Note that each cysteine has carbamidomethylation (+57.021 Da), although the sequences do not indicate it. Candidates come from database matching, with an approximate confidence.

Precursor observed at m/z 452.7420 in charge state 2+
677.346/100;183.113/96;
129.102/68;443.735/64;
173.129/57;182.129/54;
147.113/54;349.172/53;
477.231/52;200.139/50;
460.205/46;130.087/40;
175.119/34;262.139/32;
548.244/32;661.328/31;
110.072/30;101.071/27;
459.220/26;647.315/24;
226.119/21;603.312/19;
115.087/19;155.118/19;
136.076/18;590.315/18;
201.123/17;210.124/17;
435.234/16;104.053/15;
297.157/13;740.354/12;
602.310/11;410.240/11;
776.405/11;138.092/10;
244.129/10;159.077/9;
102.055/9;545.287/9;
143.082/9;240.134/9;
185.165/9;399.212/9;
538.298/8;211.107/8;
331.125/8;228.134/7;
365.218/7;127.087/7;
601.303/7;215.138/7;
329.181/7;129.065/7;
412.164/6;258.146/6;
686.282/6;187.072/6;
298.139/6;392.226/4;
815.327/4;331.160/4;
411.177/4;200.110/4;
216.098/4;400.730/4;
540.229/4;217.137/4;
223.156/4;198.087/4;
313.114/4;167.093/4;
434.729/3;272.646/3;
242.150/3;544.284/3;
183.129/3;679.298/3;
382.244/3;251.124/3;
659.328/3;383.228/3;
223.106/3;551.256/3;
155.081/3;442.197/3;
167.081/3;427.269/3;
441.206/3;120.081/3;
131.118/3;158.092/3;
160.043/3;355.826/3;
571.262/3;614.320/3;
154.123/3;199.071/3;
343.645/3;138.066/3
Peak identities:
m/z 101.071: a1
m/z 129.102: y1-18
m/z 130.087: y1-17
m/z 147.113: y1
m/z 173.129: SI-28 internal
m/z 183.113: SI-18 internal
m/z 198.087: QS-18 internal
m/z 200.139: a2
m/z 201.123: SI internal
m/z 210.124: b2-18
m/z 211.107: b2-17
m/z 216.098: QS internal
m/z 228.134: b2
m/z 242.150: IQ internal
m/z 244.129: y2-18
m/z 262.139: y2
m/z 297.157: b3-18
m/z 298.139: b3-17
m/z 313.114: QSD-18 internal
m/z 329.181: SIQ internal
m/z 331.125: QSD internal
m/z 331.160: y3-18
m/z 349.172: y3
m/z 410.240: b4-18
m/z 443.735: precursor-18^2
m/z 459.220: y4-18
m/z 460.205: y4-17
m/z 477.231: y4
m/z 538.298: b5-18
m/z 590.315: y5
m/z 677.346: y6
m/z 740.354: b7-18
Possible sequences:
1. QVSIQSDK, 99%
Error: +3.6 ppm
Explained intensity: 61%
Cleavages seen: 6 of 7
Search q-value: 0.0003
Residues whose order the peaks leave open: Q1-V2

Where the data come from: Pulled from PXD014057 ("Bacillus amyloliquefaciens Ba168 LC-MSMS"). This sample is of Bacillus amyloliquefaciens origin. Sample details: strain: Ba168 (CGMCC 6462); material: culture supernatant proteins; medium: inorganic nitrogen medium (glucose, ammonium sulfate); time: 72 h; extract: ammonium sulfate precipitate, tryptic digest. Enzyme used for proteolysis: trypsin. The measurements were made on Q Exactive.